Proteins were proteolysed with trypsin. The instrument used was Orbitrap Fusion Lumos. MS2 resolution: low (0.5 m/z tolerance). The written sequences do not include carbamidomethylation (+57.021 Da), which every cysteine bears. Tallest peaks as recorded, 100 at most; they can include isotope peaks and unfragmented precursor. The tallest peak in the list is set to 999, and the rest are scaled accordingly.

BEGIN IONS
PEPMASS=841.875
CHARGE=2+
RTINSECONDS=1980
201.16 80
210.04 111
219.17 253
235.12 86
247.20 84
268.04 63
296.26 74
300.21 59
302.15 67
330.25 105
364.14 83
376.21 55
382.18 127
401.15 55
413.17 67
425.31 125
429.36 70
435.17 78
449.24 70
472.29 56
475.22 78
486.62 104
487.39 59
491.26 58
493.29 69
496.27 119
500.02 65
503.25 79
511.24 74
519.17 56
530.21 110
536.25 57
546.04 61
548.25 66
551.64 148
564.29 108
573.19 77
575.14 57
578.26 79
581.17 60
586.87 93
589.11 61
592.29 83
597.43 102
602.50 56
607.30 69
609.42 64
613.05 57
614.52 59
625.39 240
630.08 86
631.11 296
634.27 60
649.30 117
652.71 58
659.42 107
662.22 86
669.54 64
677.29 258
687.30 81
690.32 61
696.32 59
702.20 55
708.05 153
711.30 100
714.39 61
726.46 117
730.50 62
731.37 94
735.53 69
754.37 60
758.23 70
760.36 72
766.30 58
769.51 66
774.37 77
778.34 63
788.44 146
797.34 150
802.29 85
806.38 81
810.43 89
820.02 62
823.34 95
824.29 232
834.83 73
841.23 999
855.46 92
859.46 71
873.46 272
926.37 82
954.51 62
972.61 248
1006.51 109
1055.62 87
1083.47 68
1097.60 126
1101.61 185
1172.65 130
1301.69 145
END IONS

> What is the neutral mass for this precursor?
Evaluating 2 × (m/z − 1.00728) gives 1681.735 Da.

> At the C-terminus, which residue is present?
Glutamate, written E.

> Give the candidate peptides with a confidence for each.
FVEDGEPVVEAEYAE, 0.99

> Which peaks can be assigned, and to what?
y3+ 382.18; y4+ 511.24; y6+ 711.30; y7+ 810.43; y9+ 1006.51; b2+ 247.20; b3+ 376.21; b4+ 491.26; b5+ 548.25; b6+ 677.29; b7+ 774.37; b8+ 873.46; b9+ 972.61; b10+ 1101.61; b11+ 1172.65; b12+ 1301.69; y2-H2O+ 201.16; y4-H2O+ 493.29; b5-H2O+ 530.21; b6-H2O+ 659.42; b8-H2O+ 855.46; b9-H2O+ 954.51; b10-H2O+ 1083.47; a6+ 649.30; y2+ or a2+ 219.17

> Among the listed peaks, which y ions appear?
y3, y4, y6, y7 and y9.

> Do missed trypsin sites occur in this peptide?
There are none.

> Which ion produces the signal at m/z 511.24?
At m/z 511.24: y4+, corresponding to the last 4 residues (EYAE), charge 1+.